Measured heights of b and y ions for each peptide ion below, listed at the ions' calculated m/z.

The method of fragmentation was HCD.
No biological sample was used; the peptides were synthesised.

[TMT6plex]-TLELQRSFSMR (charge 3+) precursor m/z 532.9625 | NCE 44
- (175.119) 85 y1
- (306.159) 10 y2
- (331.218) 46 b1
- (392.200) 4 y6^2
- (393.191) 22 y3
- (444.302) 56 b2
- (456.229) 3 y7^2
- (485.798) 14 b6^2
- (512.771) 24 y8^2
- (529.314) 15 b7^2
- (540.260) 18 y4
- (573.345) 100 b3
- (577.293) 5 y9^2
- (602.848) 7 b8^2
- (627.292) 43 y5
- (633.835) 7 y10^2
- (646.364) 14 b9^2
- (686.429) 18 b4
- (711.884) 10 b10^2
- (814.487) 5 b5

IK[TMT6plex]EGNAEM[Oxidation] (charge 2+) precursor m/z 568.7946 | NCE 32
- (166.053) 100 y1
- (295.096) 12 y2
- (366.133) 5 y3
- (421.750) 6 b6^2
- (471.349) 19 b2
- (486.272) 7 b7^2
- (600.392) 13 b3
- (657.413) 6 b4
- (771.456) 35 b5
- (842.493) 47 b6
- (971.536) 59 b7

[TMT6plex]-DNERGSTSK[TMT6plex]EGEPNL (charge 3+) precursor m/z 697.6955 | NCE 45
- (132.102) 11 y1
- (246.145) 55 y2
- (343.198) 70 y3
- (345.197) 100 b1
- (372.696) 25 b4^2
- (444.722) 5 b6^2
- (459.240) 44 b2
- (538.762) 11 b8^2
- (588.283) 60 b3
- (744.384) 14 b4
- (752.402) 7 y12^2
- (801.405) 11 b5
- (810.423) 11 b11^2
- (874.944) 13 b12^2
- (1076.517) 18 b8

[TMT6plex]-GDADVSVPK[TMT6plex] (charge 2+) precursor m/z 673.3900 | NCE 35
- (287.192) 4 b1
- (376.276) 7 y1
- (402.219) 23 b2
- (473.256) 5 b3
- (473.328) 100 y2
- (572.397) 6 y3
- (588.283) 47 b4
- (659.429) 10 y4
- (687.351) 14 b5
- (758.497) 13 y5
- (774.383) 29 b6
- (873.452) 21 b7
- (944.561) 4 y7

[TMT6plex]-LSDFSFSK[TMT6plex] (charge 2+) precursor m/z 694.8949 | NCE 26
- (343.254) 41 b1
- (376.276) 15 y1
- (430.286) 12 b2
- (463.308) 17 y2
- (545.313) 100 b3
- (610.376) 13 y3
- (692.382) 13 b4
- (697.408) 20 y4
- (779.414) 12 b5
- (844.477) 77 y5
- (926.482) 8 b6
- (959.504) 11 y6
- (1013.514) 6 b7
- (1046.536) 38 y7

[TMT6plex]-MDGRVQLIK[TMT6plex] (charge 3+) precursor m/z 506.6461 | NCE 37
- (245.184) 2 y2^2
- (345.184) 16 b4^2
- (361.211) 9 b1
- (376.276) 47 y1
- (394.718) 2 b5^2
- (458.747) 8 b6^2
- (476.238) 50 b2
- (489.360) 43 y2
- (515.289) 7 b7^2
- (521.850) 100 y7^2
- (533.259) 5 b3
- (571.831) 7 b8^2
- (579.364) 9 y8^2
- (602.444) 23 y3
- (730.502) 9 y4
- (788.429) 2 b5
- (829.571) 6 y5
- (1029.571) 1 b7
- (1142.655) 1 b8

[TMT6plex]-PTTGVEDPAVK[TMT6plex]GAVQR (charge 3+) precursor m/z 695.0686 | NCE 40
- (175.119) 15 y1
- (303.178) 2 y2
- (402.246) 2 y3
- (428.271) 7 b2
- (444.285) 2 y6^2
- (473.283) 1 y4
- (493.819) 4 y7^2
- (529.318) 7 b3
- (530.305) 7 y5
- (577.864) 100 y9^2
- (586.340) 11 b4
- (635.377) 2 y10^2
- (685.408) 8 b5
- (777.451) 2 b11^2
- (777.944) 3 y13^2
- (805.961) 3 b12^2
- (814.451) 8 b6
- (828.468) 2 y14^2
- (841.480) 4 b13^2
- (887.562) 5 y6
- (891.014) 1 b14^2
- (929.478) 49 b7
- (955.043) 3 b15^2
- (986.631) 2 y7
- (1057.668) 2 y8
- (1097.568) 3 b9
- (1154.721) 19 y9
- (1196.636) 1 b10
- (1269.748) 2 y10
- (1398.790) 3 y11
- (1554.880) 2 y13

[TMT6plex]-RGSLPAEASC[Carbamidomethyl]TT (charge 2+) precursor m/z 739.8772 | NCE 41
- (120.066) 8 y1
- (221.113) 10 y2
- (381.144) 3 y3
- (386.271) 8 b1
- (406.253) 22 b6^2
- (470.774) 100 b7^2
- (506.293) 43 b8^2
- (530.325) 7 b3
- (549.809) 20 b9^2
- (629.824) 5 b10^2
- (643.409) 16 b4
- (811.499) 9 b6
- (940.541) 30 b7
- (1011.578) 6 b8
- (1098.610) 5 b9

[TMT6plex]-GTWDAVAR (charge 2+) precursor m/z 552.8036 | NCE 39
- (175.119) 77 y1
- (246.156) 8 y2
- (287.192) 10 b1
- (345.224) 4 y3
- (388.239) 13 b2
- (416.262) 100 y4
- (531.289) 10 y5
- (574.319) 7 b3
- (689.346) 93 b4
- (717.368) 6 y6
- (760.383) 53 b5
- (818.416) 4 y7
- (859.451) 17 b6
- (930.488) 10 b7

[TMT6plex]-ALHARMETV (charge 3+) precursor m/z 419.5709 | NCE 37
- (110.071) 100 Imm-H
- (118.086) 26 y1
- (219.134) 8 y2
- (276.179) 24 b3^2
- (301.207) 79 b1
- (311.697) 5 b4^2
- (348.177) 2 y3
- (389.748) 44 b5^2
- (414.291) 91 b2
- (422.211) 2 y7^2
- (455.268) 9 b6^2
- (519.789) 57 b7^2
- (551.350) 13 b3
- (570.313) 3 b8^2
- (622.387) 6 b4
- (635.318) 4 y5
- (706.355) 18 y6
- (843.414) 2 y7
- (956.498) 3 y8

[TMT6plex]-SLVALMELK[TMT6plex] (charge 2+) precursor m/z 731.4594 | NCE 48
- (317.202) 100 b1
- (376.276) 38 y1
- (430.286) 84 b2
- (489.360) 22 y2
- (529.355) 60 b3
- (600.392) 61 b4
- (618.402) 9 y3
- (713.476) 22 b5
- (749.443) 8 y4
- (844.516) 6 b6
- (862.527) 3 y5
- (933.564) 5 y6
- (973.559) 3 b7
- (1032.632) 1 y7